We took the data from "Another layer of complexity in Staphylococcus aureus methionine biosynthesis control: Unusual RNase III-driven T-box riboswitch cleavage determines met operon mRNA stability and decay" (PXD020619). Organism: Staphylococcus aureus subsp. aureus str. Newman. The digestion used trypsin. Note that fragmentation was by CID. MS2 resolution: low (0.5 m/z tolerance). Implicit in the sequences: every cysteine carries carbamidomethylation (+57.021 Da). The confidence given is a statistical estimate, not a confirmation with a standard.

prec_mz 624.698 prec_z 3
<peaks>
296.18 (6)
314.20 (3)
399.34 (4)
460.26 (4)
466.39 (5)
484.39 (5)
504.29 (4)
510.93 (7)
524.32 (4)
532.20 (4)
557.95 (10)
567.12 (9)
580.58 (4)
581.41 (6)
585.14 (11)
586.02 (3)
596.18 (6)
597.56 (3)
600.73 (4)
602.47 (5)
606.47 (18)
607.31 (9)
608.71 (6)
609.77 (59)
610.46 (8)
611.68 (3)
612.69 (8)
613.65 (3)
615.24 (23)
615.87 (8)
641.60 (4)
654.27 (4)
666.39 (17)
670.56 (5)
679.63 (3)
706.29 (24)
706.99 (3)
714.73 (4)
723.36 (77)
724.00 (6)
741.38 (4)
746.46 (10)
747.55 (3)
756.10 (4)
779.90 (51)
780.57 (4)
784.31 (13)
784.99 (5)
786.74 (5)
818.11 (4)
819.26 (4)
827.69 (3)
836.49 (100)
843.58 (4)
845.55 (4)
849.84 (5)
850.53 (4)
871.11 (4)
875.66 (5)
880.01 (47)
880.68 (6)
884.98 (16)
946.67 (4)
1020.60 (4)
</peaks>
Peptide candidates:
1. ISLLNIGTEPAK(+8)GNSLTK(+8) (prob. 0.90)
Mods: a heavy SILAC label on K12 and a heavy SILAC label on K18; Bonds covered: 7 of 17; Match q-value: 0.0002; Protein: Phosphate acyltransferase (plsX, A6QGC9); Protein positions: 170-187; Taxon: Staphylococcus aureus; Order not fixed by the main ion series: G7-E9, P10-K18
Annotated peaks:
  296.18 b3-18
  466.39 y9^2+
  524.32 b5-17
  557.95 y16^3+
  609.77 y12^2+
  666.39 y13^2+
  723.36 y14^2+
  746.46 y7-17
  747.55 y7-17 M+1
  779.90 y15^2+
  836.49 y16^2+
  880.01 y17^2+